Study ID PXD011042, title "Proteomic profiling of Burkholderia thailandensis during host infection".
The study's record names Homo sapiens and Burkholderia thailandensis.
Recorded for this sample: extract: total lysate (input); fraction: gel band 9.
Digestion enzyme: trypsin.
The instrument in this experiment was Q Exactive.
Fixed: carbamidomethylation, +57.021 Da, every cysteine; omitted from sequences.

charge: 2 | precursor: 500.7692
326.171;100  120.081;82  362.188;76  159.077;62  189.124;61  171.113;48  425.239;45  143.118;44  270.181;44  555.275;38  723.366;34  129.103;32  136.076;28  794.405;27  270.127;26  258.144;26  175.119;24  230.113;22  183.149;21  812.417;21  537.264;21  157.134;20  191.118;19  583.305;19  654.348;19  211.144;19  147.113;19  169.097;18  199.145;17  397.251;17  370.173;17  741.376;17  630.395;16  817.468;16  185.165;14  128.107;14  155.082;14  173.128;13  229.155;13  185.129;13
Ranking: {"TGAPLDVSAVA": "very strong"}
Modified residues: none; Elemental formula: C43H73N11O16; Precursor mass error: +0.2 ppm; Explained intensity: 45%; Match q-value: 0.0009; From protein: 3-oxoacid CoA-transferase, B subunit (C7S16_0372, A0AAW9D1E3); Protein positions: 203-213; Neutral mass: 999.524 Da
What each peak is: 159.08 [b2]; 171.11 [y2-H2O]; 189.12 [y2]; 230.11 [b3]; 258.14 [internal VSA]; 326.17 [internal PLD]; 425.24 [internal PLDV]; 537.26 [b6-H2O]; 555.28 [b6]; 654.35 [b7]; 723.37 [b8-H2O]; 741.38 [b8]; 794.41 [b9-H2O]; 812.42 [b9]